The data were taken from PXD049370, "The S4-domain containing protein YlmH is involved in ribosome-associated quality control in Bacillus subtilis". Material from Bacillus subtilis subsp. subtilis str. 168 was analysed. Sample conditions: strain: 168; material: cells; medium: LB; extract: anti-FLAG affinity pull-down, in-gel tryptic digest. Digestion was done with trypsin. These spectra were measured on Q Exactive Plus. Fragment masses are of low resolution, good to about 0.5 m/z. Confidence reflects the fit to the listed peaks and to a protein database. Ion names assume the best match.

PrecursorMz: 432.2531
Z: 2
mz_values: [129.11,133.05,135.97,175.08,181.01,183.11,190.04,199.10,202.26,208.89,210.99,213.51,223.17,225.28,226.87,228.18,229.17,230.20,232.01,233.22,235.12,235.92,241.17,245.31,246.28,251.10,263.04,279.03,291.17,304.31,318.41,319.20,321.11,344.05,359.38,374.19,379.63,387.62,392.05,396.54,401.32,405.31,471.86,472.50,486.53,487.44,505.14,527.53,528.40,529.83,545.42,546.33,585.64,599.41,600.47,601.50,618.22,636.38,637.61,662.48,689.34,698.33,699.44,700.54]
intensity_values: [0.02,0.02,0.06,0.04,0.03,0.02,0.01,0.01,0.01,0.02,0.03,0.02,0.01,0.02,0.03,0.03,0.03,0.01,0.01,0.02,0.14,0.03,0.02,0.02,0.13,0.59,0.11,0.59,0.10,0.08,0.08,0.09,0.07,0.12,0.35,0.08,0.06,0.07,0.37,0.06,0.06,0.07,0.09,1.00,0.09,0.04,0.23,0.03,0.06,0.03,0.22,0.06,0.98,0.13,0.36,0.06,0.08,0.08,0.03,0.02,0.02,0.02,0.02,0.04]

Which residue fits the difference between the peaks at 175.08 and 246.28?
For a gap of 71.20, the match is alanine (A), with residue mass 71.04.

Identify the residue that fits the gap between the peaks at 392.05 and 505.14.
For a gap of 113.09, the match is leucine or isoleucine (L/I), with residue mass 113.08.

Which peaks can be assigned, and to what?
imm. Y	135.97
y1	175.08
y2	246.28
a2	251.10
b2	279.03
y3	359.38
b3-18	374.19
b3	392.05
y4	472.50
b4	505.14
y5	585.64
b5	618.22

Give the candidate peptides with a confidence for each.
DYIIIAR
Probability: 0.99
Could also be: none found